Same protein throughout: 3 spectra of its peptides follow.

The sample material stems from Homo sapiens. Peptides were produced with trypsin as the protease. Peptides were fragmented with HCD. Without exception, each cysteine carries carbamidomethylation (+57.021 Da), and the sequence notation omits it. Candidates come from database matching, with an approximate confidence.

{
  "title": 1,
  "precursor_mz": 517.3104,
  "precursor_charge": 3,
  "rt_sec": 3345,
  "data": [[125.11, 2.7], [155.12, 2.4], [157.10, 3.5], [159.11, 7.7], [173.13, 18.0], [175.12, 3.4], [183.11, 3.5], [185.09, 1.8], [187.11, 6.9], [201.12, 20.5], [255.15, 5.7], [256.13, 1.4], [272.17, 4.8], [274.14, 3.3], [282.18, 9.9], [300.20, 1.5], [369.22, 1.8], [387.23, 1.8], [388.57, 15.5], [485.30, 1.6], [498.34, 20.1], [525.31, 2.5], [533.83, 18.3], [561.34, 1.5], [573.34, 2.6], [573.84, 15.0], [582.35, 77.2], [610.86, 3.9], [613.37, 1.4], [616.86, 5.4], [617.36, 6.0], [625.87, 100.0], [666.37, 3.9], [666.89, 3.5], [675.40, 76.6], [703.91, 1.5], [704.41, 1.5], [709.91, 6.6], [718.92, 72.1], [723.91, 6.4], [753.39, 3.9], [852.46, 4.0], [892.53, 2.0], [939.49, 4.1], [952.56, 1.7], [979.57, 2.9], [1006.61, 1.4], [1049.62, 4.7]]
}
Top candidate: LSVSPPSLRDLLPR
Reliability: high
Alternatives: nothing close
Peak identities:
175.12 → y1
272.17 → y2
498.34 → y4
613.37 → y5
485.30 → y8^2
533.83 → y9^2
582.35 → y10^2
625.87 → y11^2
675.40 → y12^2
718.92 → y13^2
201.12 → b2
300.20 → b3
387.23 → b4
255.15 → y2-NH3
952.56 → y8-NH3
1049.62 → y9-NH3
525.31 → y9-NH3^2
573.34 → y10-H2O^2
573.84 → y10-NH3^2
616.86 → y11-H2O^2
617.36 → y11-NH3^2
666.89 → y12-NH3^2
709.91 → y13-H2O^2
183.11 → b2-H2O
282.18 → b3-H2O
369.22 → b4-H2O
173.13 → a2
157.10 → internal SP-CO
159.11 → internal SV-CO
185.09 → internal SP
187.11 → internal SV
256.13 → internal SVS-H2O
274.14 → internal SVS

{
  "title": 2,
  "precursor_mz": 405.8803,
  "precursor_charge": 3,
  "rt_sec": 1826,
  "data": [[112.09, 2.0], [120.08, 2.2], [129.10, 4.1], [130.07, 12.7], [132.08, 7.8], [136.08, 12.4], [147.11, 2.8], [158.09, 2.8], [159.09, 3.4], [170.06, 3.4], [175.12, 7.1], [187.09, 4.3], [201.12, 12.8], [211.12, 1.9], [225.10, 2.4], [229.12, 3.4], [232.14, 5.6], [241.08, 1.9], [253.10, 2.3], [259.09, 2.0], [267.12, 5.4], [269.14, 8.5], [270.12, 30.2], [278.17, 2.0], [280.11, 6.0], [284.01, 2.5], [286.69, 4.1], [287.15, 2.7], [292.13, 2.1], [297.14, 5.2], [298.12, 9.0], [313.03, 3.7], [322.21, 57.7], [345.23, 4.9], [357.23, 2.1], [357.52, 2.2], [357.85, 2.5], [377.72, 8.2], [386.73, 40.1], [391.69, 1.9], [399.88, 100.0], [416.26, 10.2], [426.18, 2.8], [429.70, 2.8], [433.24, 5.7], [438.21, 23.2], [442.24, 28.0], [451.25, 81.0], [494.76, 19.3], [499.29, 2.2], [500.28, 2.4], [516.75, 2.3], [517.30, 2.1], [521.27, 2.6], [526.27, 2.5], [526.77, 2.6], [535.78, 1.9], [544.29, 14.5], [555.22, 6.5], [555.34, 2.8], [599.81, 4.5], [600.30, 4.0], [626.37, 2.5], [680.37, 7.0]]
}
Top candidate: QWEEARALGR
Reliability: high
Alternatives: nothing close
Peak identities:
175.12 → y1
232.14 → y2
345.23 → y3
416.26 → y4
286.69 → y5^2
322.21 → y6^2
386.73 → y7^2
451.25 → y8^2
544.29 → y9^2
521.27 → b9^2
158.09 → y1-NH3
555.34 → y5-NH3
278.17 → y5-NH3^2
626.37 → y6-NH3
377.72 → y7-H2O^2
442.24 → y8-H2O^2
535.78 → y9-NH3^2
297.14 → b2-H2O
298.12 → b2-NH3
426.18 → b3-H2O
555.22 → b4-H2O
391.69 → b6-H2O^2
287.15 → a2
399.88 → precursor-H2O^3
241.08 → internal EE-H2O
259.09 → internal EE
112.09 → immonium R-NH3
159.09 → immonium W

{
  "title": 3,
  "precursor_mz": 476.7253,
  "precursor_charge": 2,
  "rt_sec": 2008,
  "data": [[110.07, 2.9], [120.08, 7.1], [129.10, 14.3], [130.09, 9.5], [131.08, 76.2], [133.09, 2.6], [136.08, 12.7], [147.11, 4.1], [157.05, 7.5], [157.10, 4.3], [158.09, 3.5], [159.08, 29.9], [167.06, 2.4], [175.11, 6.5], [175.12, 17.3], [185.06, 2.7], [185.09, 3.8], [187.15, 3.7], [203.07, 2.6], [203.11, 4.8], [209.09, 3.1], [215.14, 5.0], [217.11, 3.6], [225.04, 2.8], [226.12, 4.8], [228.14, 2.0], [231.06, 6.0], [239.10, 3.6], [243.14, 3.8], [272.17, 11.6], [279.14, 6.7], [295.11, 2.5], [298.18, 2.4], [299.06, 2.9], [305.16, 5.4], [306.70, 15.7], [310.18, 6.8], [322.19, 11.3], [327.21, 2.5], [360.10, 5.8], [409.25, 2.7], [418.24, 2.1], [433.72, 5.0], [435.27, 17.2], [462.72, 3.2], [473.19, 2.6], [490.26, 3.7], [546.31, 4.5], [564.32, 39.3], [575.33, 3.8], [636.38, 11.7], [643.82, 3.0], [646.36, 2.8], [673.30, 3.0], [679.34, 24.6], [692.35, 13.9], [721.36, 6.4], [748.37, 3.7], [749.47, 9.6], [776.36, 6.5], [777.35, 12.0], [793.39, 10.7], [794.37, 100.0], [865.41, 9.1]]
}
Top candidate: SAN[+0.9840]DELFR
Reliability: high
Alternatives: nothing close
Peak identities:
175.12 → y1
322.19 → y2
435.27 → y3
564.32 → y4
679.34 → y5
794.37 → y6
865.41 → y7
159.08 → b2
158.09 → y1-NH3
305.16 → y2-NH3
418.24 → y3-NH3
546.31 → y4-H2O
776.36 → y6-H2O
777.35 → y6-NH3
131.08 → a2
203.07 → internal N[+0.9840]D-CO
215.14 → internal EL-CO
231.06 → internal N[+0.9840]D
243.14 → internal EL
360.10 → internal N[+0.9840]DE
473.19 → internal N[+0.9840]DEL
120.08 → immonium F

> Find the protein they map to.
E3 ubiquitin-protein ligase CBL-C (CBLC, Q9ULV8).

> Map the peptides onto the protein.
QWEEARALGR (11-20), LSVSPPSLRDLLPR (37-50), SANDELFR (105-112).

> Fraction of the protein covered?
Coverage: 32 of 474 residues, 7%.